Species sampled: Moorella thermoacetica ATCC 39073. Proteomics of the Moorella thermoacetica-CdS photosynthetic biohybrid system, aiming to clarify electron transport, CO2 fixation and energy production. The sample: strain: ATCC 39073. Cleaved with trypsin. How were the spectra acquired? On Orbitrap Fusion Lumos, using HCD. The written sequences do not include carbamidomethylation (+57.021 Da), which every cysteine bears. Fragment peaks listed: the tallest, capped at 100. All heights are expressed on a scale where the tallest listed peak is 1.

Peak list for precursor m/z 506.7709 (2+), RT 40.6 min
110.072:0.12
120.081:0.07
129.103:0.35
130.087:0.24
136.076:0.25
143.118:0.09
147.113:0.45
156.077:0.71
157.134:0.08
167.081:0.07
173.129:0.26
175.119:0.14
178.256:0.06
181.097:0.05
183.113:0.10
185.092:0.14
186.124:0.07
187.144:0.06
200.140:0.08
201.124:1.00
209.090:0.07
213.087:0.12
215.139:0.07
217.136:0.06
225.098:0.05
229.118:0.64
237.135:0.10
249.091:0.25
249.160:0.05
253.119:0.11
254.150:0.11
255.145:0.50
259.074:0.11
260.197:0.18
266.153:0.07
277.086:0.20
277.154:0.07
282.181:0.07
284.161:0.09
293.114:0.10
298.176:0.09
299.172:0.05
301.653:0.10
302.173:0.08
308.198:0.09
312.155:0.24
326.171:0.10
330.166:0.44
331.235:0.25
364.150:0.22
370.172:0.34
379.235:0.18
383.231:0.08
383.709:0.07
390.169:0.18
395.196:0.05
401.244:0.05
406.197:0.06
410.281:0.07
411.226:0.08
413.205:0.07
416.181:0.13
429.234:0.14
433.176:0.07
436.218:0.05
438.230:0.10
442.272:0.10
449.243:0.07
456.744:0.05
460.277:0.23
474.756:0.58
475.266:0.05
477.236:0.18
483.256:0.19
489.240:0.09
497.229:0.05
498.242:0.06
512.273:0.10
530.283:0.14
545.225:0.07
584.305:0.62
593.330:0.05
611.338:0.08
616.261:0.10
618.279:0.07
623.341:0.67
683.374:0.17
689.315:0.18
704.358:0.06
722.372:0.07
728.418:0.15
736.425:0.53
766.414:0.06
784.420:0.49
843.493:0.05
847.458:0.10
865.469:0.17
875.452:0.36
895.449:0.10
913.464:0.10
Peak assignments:
156.08,y(1)
255.15,y(2)
370.17,y(3)
483.26,y(4)
584.31,y(5)
683.37,y(6)
784.42,y(7)
913.46,y(8)
229.12,b(2)
330.17,b(3)
429.23,b(4)
530.28,b(5)
237.14,y(2)-H2O
766.41,y(7)-H2O
383.71,y(7)-H2O(2+)
895.45,y(8)-H2O
312.16,b(3)-H2O
411.23,b(4)-H2O
512.27,b(5)-H2O
201.12,a(2)
302.17,a(3)
110.07,immonium H
Plausible peptides:
1. VETVTIDVH: confident, 99%
Modified residues: none | Monoisotopic mass: 1011.5237 Da | Intensity explained: 38% | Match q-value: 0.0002 | Precursor neutral mass: 1011.527 Da | Specificity: one end was not made by the enzyme